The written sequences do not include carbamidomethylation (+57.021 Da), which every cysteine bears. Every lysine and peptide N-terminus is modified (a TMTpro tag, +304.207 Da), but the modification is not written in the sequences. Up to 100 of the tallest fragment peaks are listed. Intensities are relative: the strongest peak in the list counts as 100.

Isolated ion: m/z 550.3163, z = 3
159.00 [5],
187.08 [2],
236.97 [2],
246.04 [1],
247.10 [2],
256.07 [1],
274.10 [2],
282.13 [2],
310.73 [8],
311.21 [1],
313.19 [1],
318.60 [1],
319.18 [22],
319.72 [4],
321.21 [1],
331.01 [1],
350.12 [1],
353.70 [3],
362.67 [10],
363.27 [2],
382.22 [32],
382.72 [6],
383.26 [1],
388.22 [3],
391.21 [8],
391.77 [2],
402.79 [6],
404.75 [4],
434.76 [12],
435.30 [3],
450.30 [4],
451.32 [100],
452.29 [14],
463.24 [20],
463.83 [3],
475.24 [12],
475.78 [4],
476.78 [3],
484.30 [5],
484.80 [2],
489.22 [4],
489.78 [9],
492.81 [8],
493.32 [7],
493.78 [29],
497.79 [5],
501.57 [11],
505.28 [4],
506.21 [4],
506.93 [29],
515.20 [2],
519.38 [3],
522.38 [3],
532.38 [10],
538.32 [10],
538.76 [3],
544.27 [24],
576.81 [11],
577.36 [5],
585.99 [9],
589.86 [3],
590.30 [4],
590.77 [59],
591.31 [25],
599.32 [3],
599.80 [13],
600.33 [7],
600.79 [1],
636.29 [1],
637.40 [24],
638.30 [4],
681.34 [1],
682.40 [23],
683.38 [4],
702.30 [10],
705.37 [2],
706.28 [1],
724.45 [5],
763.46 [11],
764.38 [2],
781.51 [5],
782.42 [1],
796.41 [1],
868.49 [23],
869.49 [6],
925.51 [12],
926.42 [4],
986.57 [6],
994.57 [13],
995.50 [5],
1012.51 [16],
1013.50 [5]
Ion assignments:
451.32 → y1
637.40 → y2
319.18 → y2^2
724.45 → y3
362.67 → y3^2
781.51 → y4
391.21 → y4^2
484.30 → y5^2
519.38 → b2
682.40 → b3
868.49 → b4
434.76 → b4^2
925.51 → b5
463.24 → b5^2
1012.51 → b6
506.93 → b6^2
599.80 → b7^2
763.46 → y4-H2O
382.22 → y4-H2O^2
475.24 → y5-H2O^2
994.57 → b6-H2O
497.79 → b6-H2O^2
590.77 → b7-H2O^2
544.27 → parent-H2O^3
159.00 → W immonium
452.29 → y1 13C
638.30 → y2 13C
683.38 → b3 13C
782.42 → y4 13C
869.49 → b4 13C
926.42 → b5 13C
995.50 → b6-H2O 13C
1013.50 → b6 13C
Ranking:
1. LTYWGSWK (confidence 0.99)
Formula: C68[13C]14H119N13[15N]4O18
Calculated mass: 1647.9270 Da
Precursor error: +0.0 ppm
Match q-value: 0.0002
Organism: Streptomyces formicae
Order taken from the database: L1-T2

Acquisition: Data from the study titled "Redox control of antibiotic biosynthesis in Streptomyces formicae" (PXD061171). The sample comes from Streptomyces formicae. The sample: material: whole-cell biomass; medium: SFM agar; time: 5 days growth. Digestion was done with trypsin. Acquired on Orbitrap Eclipse with CID. Fragment tolerance: 0.5 m/z.